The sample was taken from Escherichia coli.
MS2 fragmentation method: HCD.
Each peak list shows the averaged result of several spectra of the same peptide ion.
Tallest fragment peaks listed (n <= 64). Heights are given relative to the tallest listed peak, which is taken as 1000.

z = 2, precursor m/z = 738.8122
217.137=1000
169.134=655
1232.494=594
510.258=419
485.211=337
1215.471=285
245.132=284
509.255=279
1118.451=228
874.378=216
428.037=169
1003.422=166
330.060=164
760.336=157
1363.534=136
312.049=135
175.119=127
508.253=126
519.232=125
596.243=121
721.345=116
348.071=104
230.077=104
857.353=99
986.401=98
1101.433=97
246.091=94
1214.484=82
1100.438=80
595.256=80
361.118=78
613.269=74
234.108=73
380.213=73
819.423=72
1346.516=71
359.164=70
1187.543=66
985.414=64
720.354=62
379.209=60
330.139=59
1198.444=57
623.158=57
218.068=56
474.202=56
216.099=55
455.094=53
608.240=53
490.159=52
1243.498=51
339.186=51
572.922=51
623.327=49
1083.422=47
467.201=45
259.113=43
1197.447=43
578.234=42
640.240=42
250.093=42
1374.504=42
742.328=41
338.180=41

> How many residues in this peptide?
Residue count: 13.

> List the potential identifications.
- IMNDENFQHGGTN: 99%

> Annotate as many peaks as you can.
216.099 y2-H2O, 217.137 a2, 230.077 int ND, 234.108 y2, 245.132 b2, 246.091 int MN, 330.139 y4-H2O, 361.118 int MND, 467.201 y5-H2O, 474.202 b4, 485.211 y5, 490.159 int MNDE, 595.256 y6-H2O, 596.243 y6-NH3, 608.240 y11-NH3++, 613.269 y6, 742.328 y7-H2O, 760.336 y7, 857.353 y8-NH3, 874.378 y8, 985.414 y9-H2O, 986.401 y9-NH3, 1003.422 y9, 1100.438 y10-H2O, 1101.433 y10-NH3, 1118.451 y10, 1214.484 y11-H2O, 1215.471 y11-NH3, 1232.494 y11, 1346.516 y12-NH3, 1363.534 y12

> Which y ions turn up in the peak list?
y2, y5, y6, y7, y8, y9, y10, y11 and y12.

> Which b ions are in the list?
b2 and b4.

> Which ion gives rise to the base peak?
That's a2 at m/z 217.137, in other words the first 2 residues (IM), charge 1+, minus CO.